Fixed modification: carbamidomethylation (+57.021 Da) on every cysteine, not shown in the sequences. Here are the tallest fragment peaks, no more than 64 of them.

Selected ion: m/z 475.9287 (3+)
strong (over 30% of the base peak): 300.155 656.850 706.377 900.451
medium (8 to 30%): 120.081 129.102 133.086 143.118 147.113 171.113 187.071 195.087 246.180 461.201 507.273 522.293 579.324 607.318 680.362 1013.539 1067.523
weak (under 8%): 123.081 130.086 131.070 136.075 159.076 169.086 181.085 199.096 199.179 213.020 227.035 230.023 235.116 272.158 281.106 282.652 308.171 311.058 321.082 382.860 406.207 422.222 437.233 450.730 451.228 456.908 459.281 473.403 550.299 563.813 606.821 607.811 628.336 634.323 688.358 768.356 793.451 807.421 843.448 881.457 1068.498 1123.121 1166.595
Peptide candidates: {"LGELLGHPSFQ(+0.98)VK": "99%"}
Calculated mass: 1424.7664 Da | Intensity explained: 64% | Backbone bonds with an ion: 10 of 12 | Protein match: Nucleolar complex protein 4 homolog (NOC4L, Q9BVI4) | Protein's organism: Homo sapiens
Fragment matches: 120.081 = imm F | 129.102 = y1-H2O | 130.086 = y1-NH3 | 143.118 = a2 | 147.113 = y1 | 159.076 = int GE-CO | 171.113 = b2 | 187.071 = int GE | 195.087 = int GH | 235.116 = int HP | 246.180 = y2 | 272.158 = a3 | 300.155 = b3 | 308.171 = int LGH | 422.222 = y7^2 | 450.730 = y8^2 | 451.228 = y8^2+i | 461.201 = int PSFQ(+0.98) | 507.273 = y9^2 | 522.293 = y4 | 563.813 = y10^2 | 628.336 = y11^2 | 656.850 = y12^2 | 688.358 = y6-H2O | 706.377 = y6 | 900.451 = y8 | 1013.539 = y9

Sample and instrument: The sample was taken from Homo sapiens. Protein digestion was performed with trypsin. Acquired with HCD fragmentation.